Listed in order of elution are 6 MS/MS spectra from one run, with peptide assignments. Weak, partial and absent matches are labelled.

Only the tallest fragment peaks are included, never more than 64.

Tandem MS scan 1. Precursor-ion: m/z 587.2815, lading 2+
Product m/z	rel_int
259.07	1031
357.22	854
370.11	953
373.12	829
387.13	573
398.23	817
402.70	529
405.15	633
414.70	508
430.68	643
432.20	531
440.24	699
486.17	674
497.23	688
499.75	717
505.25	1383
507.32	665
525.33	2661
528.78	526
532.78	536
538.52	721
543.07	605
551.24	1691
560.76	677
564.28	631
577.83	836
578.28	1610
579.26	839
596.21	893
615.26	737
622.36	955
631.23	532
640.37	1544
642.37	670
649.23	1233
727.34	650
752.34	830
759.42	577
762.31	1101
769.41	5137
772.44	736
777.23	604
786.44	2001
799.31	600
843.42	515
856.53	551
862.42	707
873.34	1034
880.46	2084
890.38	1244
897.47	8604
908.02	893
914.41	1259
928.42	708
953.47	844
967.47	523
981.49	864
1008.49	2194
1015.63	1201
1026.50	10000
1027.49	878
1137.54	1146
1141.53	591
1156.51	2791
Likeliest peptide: (+42.01)-LKQLDEQEE
Estimated confidence: 80%
Assigned peaks: {"y5+": 649.23, "y6+": 762.31, "y7+": 890.38, "b4+": 525.33, "b5+": 640.37, "b6+": 769.41, "b7+": 897.47, "b8+": 1026.50, "y5-H2O+": 631.23, "y7-NH3+": 873.34, "b4-H2O+": 507.32, "b5-H2O+": 622.36, "b8-H2O+": 1008.49, "b8-NH3++": 505.25, "precursor-H2O++": 578.28}

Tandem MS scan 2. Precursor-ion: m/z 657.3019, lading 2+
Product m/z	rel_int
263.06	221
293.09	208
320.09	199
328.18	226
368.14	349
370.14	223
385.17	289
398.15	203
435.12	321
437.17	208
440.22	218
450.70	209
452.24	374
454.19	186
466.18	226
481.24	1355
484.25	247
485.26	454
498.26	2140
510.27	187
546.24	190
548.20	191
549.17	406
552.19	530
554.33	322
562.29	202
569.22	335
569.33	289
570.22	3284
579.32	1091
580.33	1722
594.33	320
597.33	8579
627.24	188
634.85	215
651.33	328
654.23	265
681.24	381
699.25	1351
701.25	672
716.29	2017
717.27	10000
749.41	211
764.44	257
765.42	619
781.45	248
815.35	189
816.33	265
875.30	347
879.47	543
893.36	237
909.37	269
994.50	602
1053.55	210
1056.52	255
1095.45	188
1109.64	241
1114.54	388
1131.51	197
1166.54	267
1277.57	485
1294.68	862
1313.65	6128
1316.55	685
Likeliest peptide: QQQIVPANN(+0.98)GDE
Estimated confidence: 98%
Precursor error: -0.2 ppm | Matched intensity: 56% | Bond coverage: 6 of 11 | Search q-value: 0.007 | From protein: ATP-dependent RNA helicase cgh-1 (cgh-1, Q95YF3) | Residues: 6-17
Assigned peaks: {"y5+": 549.17, "y7+": 717.27, "y8+": 816.33, "b4+": 498.26, "b5+": 597.33, "b7+": 765.42, "b8+": 879.47, "b9+": 994.50, "b11+": 1166.54, "y7-H2O+": 699.25, "b4-NH3+": 481.24, "b5-H2O+": 579.32, "internal PANN(+0.98)GD": 570.22}

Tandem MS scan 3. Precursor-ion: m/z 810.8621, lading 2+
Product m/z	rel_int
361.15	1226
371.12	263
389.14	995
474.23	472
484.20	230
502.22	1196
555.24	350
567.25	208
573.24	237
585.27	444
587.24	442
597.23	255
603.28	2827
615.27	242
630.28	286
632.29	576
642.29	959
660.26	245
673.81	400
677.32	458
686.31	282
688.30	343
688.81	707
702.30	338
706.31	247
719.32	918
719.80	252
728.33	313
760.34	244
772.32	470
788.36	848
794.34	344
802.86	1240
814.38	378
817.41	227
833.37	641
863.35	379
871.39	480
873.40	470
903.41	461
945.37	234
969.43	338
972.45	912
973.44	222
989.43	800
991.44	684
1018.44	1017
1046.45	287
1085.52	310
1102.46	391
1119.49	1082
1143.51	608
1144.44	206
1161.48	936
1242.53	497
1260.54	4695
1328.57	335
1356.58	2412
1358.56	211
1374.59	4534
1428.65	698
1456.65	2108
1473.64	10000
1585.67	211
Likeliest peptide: (+26.02)-M(+15.99)SQLTGQNSGDVNVE
Estimated confidence: 75%
Assigned peaks: {"y6+": 632.29, "y7+": 719.32, "y8+": 833.37, "y10+": 1018.44, "y11+": 1119.49, "b5+": 603.28, "b7+": 788.36, "b9+": 989.43, "b10+": 1046.45, "b11+": 1161.48, "b12+": 1260.54, "b13+": 1374.59, "b14+": 1473.64, "y6-NH3+": 615.27, "y7-NH3+": 702.30, "y11-NH3+": 1102.46, "b5-H2O+": 585.27, "b6-H2O+": 642.29, "b11-NH3+": 1144.44, "b12-H2O+": 1242.53, "b13-H2O+": 1356.58, "b14-NH3+": 1456.65, "a3+": 361.15}

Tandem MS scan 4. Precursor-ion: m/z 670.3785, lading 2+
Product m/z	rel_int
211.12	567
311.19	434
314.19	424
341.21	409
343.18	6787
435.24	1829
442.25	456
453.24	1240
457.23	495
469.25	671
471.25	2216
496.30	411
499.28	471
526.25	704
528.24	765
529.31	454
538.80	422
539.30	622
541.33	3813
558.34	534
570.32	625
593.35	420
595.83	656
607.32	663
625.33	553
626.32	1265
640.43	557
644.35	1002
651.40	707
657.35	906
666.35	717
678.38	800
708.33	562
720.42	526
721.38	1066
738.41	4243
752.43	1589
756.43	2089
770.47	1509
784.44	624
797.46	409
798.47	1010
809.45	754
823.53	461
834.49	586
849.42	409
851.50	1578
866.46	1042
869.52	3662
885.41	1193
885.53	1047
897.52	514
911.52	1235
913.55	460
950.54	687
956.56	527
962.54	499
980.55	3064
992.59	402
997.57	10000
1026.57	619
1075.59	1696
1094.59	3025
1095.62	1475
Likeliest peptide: VTINQSLLQPLN
Estimated confidence: 85%
Precursor error: -6.2 ppm | Matched intensity: 37% | Bond coverage: 5 of 11 | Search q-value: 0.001 | From protein: Keratin, type II cytoskeletal 1 (KRT1, P04264) | Residues: 155-166
Assigned peaks: {"y4+": 471.25, "y7+": 784.44, "y9+": 1026.57, "b7+": 756.43, "b8+": 869.52, "b9+": 997.57, "b6-H2O+": 625.33, "b6-NH3+": 626.32, "b7-H2O+": 738.41, "b8-H2O+": 851.50, "b9-NH3+": 980.55}

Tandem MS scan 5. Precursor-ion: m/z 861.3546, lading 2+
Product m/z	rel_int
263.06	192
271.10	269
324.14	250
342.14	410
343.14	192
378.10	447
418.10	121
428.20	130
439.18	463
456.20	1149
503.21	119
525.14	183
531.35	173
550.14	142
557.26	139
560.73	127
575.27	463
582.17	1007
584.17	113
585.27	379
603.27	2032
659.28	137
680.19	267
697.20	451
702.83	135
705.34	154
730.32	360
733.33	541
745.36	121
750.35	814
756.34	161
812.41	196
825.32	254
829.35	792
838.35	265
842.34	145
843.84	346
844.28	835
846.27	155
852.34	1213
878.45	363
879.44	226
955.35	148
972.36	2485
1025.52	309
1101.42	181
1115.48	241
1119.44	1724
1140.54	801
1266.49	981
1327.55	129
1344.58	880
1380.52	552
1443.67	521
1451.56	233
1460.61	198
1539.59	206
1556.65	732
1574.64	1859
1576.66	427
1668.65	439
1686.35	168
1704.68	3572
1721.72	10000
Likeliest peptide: (+42.01)-IDANFFKFDGM(+15.99)DDE
Estimated confidence: 65%
Assigned peaks: {"y4+": 525.14, "y5+": 582.17, "y6+": 697.20, "y7+": 844.28, "y8+": 972.36, "y9+": 1119.44, "y10+": 1266.49, "y11+": 1380.52, "y12+": 1451.56, "b5+": 603.27, "b6+": 750.35, "b7+": 878.45, "b8+": 1025.52, "b9+": 1140.54, "b11+": 1344.58, "b12++": 730.32, "b13+": 1574.64, "y9-H2O+": 1101.42, "b4-NH3+": 439.18, "b5-H2O+": 585.27, "b6-NH3+": 733.33, "b11-NH3+": 1327.55, "b13-H2O+": 1556.65, "precursor-CH4SO++": 829.35, "precursor-H2O++": 852.34, "internal M(+15.99)DD": 378.10}

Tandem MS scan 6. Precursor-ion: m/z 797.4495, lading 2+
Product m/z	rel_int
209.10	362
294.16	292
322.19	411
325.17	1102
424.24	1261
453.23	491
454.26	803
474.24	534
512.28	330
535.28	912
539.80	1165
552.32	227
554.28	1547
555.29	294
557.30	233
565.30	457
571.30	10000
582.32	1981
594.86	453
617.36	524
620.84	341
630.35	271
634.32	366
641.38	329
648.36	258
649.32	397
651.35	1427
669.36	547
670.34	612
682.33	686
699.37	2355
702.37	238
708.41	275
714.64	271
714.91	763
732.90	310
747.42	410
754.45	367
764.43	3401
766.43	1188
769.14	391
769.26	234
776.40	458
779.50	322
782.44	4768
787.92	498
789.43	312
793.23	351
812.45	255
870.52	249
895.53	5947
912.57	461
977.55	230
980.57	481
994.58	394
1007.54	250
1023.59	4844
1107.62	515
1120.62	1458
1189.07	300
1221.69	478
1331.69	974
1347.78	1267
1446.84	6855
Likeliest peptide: (+26.02)-VTINQSLLQPLNVE
Estimated confidence: 85%
Precursor error: +4.4 ppm | Matched intensity: 70% | Bond coverage: 9 of 13 | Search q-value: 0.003 | From protein: Keratin, type II cytoskeletal 1 (KRT1, P04264) | Residues: 155-168
Assigned peaks: {"y5+": 571.30, "y6+": 699.37, "y7+": 812.45, "b4+": 454.26, "b5+": 582.32, "b6+": 669.36, "b7+": 782.44, "b8+": 895.53, "b9+": 1023.59, "b10+": 1120.62, "b12+": 1347.78, "b13+": 1446.84, "y5-NH3+": 554.28, "y6-NH3+": 682.33, "y9-H2O+": 994.58, "b5-NH3+": 565.30, "b6-H2O+": 651.35, "b7-H2O+": 764.43}

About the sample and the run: Sample: Caenorhabditis elegans. The study tests whether the C. elegans METTL13 ortholog METL-13 methylates elongation factor EEF-1A at the N-terminal G2 and at K55, as the human enzyme does. EEF-1A was enriched from wild-type and metl-13(tm6870) mutant worm extracts, and its methylation was measured by LC-MS/MS. Mixed-stage worm extracts; EEF-1A enriched on strong cation exchange spin columns, gel band (~50 kDa) excised, in-gel chymotrypsin or Glu-C digestion, C18 desalting; nanoLC-MS/MS on Q Exactive or timsTOF Pro. The protease here was Glu-C.